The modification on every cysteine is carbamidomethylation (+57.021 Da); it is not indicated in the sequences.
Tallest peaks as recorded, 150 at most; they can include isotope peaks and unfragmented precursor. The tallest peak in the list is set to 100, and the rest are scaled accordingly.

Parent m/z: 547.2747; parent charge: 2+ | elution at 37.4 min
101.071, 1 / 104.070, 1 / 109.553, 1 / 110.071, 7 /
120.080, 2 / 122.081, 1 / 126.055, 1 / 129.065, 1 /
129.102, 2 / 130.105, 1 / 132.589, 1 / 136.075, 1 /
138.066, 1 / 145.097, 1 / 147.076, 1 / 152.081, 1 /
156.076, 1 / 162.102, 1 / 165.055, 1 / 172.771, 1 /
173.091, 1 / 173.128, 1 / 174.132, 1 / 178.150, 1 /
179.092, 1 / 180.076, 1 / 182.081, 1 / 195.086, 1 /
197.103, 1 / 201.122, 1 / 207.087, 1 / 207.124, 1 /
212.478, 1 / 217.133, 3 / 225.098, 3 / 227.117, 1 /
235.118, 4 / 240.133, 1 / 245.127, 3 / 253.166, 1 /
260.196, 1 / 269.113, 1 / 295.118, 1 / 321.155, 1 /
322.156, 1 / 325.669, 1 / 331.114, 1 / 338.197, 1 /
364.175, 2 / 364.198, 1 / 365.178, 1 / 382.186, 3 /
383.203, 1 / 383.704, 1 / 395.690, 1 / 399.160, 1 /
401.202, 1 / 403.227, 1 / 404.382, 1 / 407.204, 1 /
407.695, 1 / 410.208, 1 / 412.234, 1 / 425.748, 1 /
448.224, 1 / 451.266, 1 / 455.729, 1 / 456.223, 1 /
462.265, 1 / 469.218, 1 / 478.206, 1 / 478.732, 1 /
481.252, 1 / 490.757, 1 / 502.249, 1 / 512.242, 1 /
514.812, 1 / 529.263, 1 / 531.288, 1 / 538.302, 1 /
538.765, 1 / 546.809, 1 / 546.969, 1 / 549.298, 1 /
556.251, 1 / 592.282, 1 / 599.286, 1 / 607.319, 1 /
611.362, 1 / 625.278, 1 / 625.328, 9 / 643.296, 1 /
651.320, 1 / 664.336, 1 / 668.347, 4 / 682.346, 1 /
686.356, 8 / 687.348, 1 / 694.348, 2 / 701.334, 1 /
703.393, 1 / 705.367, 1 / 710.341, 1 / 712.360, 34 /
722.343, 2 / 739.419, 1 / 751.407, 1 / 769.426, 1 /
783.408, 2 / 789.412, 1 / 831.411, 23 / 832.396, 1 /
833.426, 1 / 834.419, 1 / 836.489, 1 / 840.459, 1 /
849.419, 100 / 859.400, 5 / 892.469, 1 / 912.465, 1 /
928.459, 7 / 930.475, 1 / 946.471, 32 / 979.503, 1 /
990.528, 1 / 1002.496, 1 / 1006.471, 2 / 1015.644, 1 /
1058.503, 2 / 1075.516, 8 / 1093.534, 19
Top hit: FPHSSSLRY (confident)
Mods: none
Elemental formula: C50H72N14O14
Calculated monoisotopic mass: 1092.5352 Da
Precursor error: -0.4 ppm
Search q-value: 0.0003
Residues the ladder does not order: L7-R8
Fragment ions: 110.071 = immonium H, 120.080 = immonium F, 136.075 = immonium Y, 173.128 = SL-CO internal, 174.132 = SL-CO internal iso1, 182.081 = y1, 197.103 = HS-CO internal, 201.122 = SL internal, 207.087 = HS-H2O internal, 207.124 = PH-CO internal, 217.133 = a2, 225.098 = HS internal, 227.117 = b2-H2O, 235.118 = PH internal, 245.127 = b2, 321.155 = y2-NH3, 322.156 = y2-NH3 iso1, 364.175 = b3-H2O, 365.178 = b3-H2O iso1, 382.186 = b3, 399.160 = HSSS internal, 448.224 = b8-NH3²⁺, 451.266 = y3, 469.218 = b4, 538.302 = y4, 538.765 = prec-NH3²⁺, 556.251 = b5, 607.319 = y5-H2O, 625.328 = y5, 694.348 = y6-H2O, 712.360 = y6, 831.411 = y7-H2O, 832.396 = y7-NH3, 849.419 = y7, 912.465 = b8, 928.459 = y8-H2O, 946.471 = y8, 1093.534 = prec

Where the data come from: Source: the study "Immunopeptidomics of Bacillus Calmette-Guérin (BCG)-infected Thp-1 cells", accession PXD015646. Sample conditions: organism: Homo sapiens infected with Mycobacterium bovis BCG; strain: THP-1; material: macrophage-like cells (PMA-differentiated); treatment: infection with BCG-GFP; extract: HLA class I-bound peptides (W6/32 immunoprecipitation); fraction: pooled odd HPLC fractions. Keep in mind that nobody digested this sample with a protease before measuring it. The instrument was Orbitrap Fusion Lumos.